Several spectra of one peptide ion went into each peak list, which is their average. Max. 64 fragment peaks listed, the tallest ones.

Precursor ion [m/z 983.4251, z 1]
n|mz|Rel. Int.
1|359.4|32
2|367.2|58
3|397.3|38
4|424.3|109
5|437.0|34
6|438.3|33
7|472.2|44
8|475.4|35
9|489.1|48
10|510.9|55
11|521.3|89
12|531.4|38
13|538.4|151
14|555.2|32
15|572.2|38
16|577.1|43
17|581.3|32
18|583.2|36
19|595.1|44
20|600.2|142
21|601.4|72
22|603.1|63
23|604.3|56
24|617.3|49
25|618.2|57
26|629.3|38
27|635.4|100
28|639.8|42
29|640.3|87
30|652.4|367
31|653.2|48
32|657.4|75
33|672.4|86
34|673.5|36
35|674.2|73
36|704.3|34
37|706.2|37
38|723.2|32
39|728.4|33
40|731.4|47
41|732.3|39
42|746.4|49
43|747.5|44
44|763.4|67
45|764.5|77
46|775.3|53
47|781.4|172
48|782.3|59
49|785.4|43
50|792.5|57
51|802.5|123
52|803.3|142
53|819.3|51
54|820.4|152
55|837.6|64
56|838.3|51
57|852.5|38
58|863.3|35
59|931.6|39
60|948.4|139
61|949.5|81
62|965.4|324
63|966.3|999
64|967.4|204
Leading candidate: MAENNGGYK
Certainty: confident, 99%
Molecular formula: C40H62N12O15S | Intensity explained: 24% | Bond coverage: 4 of 8 | Order not shown by the fragments: M1-A2, G6-K9
Ion assignments:
424.3: y4
538.4: y5 +N
652.4: y6 +N
781.4: y7 +E
521.3: y5-NH3
635.4: y6-NH3
965.4: prec-H2O
782.3: y7 M+1

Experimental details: Material from Escherichia coli was analysed. Tandem mass spectra were obtained by CID. The fragment scans are low resolution (about ±0.5 m/z).